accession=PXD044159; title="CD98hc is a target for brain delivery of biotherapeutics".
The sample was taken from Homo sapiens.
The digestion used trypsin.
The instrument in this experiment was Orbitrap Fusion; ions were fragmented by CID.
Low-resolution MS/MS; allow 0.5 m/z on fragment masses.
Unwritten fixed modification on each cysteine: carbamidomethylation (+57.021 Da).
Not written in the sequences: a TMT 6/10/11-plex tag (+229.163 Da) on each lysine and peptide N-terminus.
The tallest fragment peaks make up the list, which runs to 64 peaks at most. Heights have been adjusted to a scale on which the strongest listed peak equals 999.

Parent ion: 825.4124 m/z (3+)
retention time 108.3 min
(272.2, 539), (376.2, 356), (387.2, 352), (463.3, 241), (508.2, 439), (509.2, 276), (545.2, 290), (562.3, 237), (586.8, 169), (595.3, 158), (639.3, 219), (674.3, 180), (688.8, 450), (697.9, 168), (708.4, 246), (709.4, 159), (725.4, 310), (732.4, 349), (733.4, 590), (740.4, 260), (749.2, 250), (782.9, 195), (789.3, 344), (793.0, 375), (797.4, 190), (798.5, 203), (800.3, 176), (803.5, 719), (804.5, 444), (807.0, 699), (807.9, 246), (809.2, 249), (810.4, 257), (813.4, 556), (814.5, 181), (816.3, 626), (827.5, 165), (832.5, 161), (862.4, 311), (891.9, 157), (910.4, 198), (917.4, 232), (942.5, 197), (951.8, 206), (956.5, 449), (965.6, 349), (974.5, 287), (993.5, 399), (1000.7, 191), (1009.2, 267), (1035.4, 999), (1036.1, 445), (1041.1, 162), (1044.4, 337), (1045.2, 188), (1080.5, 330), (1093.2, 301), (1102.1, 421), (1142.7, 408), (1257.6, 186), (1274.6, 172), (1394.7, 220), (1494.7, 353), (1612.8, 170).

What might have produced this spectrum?
1. NPLGEGPVSNTVAFSTESADPR | 90%

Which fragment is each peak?
1035.4 → b19-H2O(2+)
807.0 → b14(2+)
733.4 → b13(2+)
272.2 → y2
688.8 → b12-H2O(2+) or y13-H2O(2+)
956.5 → b17-H2O(2+)
1102.1 → b20(2+)
993.5 → b8
387.2 → y3
965.6 → b17(2+)
1044.4 → b19(2+)
1080.5 → y10
862.4 → y8
1093.2 → b20-H2O(2+)
545.2 → y5
1009.2 → b18(2+)
740.4 → b5
1394.7 → y13 or b12
639.3 → b11-H2O(2+)
797.4 → b6
674.3 → y6
1612.8 → b14
697.9 → y13(2+) or b12(2+)
891.9 → b16-H2O(2+)

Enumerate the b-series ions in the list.
b5, b6, b8, b13, b14, b17, b18, b19 and b20.

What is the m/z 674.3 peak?
m/z 674.3 is due to y6, that is, the last 6 residues (ESADPR), charge 1+.

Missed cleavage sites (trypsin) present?
None.

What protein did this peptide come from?
Target of Nesh-SH3 (ABI3BP, Q7Z7G0), residues 908 to 929.